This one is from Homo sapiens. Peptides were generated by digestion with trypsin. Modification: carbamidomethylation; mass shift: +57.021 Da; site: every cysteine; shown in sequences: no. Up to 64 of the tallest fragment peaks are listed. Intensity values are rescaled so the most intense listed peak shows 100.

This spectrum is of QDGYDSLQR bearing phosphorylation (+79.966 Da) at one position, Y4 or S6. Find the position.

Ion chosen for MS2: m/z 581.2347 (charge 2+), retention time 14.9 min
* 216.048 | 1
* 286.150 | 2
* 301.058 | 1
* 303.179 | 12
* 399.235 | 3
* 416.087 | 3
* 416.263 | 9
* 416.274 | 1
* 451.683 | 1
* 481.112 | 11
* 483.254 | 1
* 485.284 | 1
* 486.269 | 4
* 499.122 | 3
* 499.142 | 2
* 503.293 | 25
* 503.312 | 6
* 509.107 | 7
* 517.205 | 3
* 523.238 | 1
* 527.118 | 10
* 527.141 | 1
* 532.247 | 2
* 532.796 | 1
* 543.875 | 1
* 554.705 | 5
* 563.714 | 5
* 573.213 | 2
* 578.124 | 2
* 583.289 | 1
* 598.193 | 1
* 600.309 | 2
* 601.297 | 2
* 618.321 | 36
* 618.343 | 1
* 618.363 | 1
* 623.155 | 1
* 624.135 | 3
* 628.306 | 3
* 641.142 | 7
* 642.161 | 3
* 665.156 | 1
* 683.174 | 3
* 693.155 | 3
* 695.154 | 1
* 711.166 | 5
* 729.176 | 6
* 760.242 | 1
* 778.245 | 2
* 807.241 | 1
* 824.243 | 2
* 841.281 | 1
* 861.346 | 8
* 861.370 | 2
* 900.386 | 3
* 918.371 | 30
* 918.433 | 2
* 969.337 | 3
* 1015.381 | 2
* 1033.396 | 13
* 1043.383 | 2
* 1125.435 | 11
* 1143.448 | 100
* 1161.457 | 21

Modification site Y4, peptide QDGY(+79.97)DSLQR. Looking at y4 at 503.293 and y5 at 618.321, the match is with Y4, not with S6.

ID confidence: confident
Ion assignments:
ion	m/z
y5	618.321
y7	918.371
y4	503.293
p	1161.457
y8	1033.396
y2	303.179
b4-NH3	527.118
y3	416.263
y6	861.346
b6-NH3	729.176
y4-NH3	486.269
b8-H2O	969.337
internal DGY(+79.97)	416.087
y8++	517.205
y3-NH3	399.235
y5-NH3	601.297
y5-H2O	600.309
y2-NH3	286.150
p-H3PO4++	532.247
y8-H2O	1015.381
y4-H2O	485.284
internal GY(+79.97)	301.058
b7-H2O	841.281